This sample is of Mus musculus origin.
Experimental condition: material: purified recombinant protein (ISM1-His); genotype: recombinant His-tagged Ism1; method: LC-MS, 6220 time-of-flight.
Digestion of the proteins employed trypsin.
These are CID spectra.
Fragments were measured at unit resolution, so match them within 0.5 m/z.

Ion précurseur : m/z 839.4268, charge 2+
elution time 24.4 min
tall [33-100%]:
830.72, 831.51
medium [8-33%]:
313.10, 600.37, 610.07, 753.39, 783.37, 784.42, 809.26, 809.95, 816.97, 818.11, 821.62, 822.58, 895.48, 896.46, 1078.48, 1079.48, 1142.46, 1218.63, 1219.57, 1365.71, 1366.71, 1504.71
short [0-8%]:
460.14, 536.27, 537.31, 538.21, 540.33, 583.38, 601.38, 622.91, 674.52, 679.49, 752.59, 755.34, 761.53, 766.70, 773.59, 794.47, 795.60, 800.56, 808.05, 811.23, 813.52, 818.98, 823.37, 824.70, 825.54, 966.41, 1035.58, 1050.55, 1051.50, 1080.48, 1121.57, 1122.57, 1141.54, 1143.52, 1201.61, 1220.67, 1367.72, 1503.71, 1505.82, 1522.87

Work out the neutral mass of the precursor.
Taking the proton mass 1.00728 off the m/z and then multiplying by 2 gives 1676.839 Da.

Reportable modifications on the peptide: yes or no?
Yes - formylation on the N-terminus.

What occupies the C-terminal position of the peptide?
The residue is arginine (R).

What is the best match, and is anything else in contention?
[+27.9949]-QRFPPETGHPSLQR - 85% / something unlisted - 15%

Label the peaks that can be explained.
b2 313.10, b3 460.14, b4-NH3 540.33, y5-NH3 583.38, y5 600.37, y5 isotope 601.38, y11++ 610.07, a6 755.34, y13++ 761.53, b6 783.37, b6 isotope 784.42, y7 794.47, prec-H2O++ 830.72, y8 895.48, y8 isotope 896.46, a9 1050.55, b9 1078.48, b9 isotope 1079.48, y10 1121.57, y10 isotope 1122.57, y11-NH3 1201.61, y11 1218.63, y12 1365.71, y12 isotope 1366.71, b13 1503.71, y13-NH3 1504.71, y13-NH3 isotope 1505.82

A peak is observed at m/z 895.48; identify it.
m/z 895.48 = y8; the last 8 residues (TGHPSLQR), charge 1+.

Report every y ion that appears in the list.
y5, y7, y8, y10, y11, y12 and y13.

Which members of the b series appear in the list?
b2, b3, b6, b9 and b13.

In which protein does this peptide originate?
Isthmin-1 (Ism1, A2ATD1), residues 74 to 87.